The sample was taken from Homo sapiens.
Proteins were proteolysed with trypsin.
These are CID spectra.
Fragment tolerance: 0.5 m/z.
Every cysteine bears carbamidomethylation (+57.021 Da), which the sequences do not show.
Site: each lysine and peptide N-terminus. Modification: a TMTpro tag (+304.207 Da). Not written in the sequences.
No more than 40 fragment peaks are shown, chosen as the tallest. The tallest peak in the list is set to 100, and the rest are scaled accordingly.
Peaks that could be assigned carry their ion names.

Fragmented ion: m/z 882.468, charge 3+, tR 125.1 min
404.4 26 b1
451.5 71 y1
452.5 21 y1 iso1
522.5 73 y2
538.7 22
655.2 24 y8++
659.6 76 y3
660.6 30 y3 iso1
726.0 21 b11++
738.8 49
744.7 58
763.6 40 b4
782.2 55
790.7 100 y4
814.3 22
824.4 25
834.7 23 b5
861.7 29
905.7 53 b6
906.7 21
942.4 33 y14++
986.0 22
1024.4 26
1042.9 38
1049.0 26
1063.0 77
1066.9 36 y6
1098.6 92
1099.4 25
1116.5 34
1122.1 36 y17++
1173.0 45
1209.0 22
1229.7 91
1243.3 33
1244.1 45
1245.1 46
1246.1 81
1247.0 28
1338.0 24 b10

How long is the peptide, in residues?
A total of 18 residues.

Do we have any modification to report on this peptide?
None.

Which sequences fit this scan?
VMIDAASTEDLEYLMHAK
Est. probability: 99%
Runners-up: none in contention

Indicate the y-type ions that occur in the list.
y1, y2, y3, y4, y6, y8, y14 and y17.

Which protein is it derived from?
Probable helicase with zinc finger domain (HELZ, P42694), residues 379 to 396.

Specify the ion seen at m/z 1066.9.
m/z 1066.9 = y6; the last 6 residues (YLMHAK), charge 1+.

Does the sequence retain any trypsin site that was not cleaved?
There are none.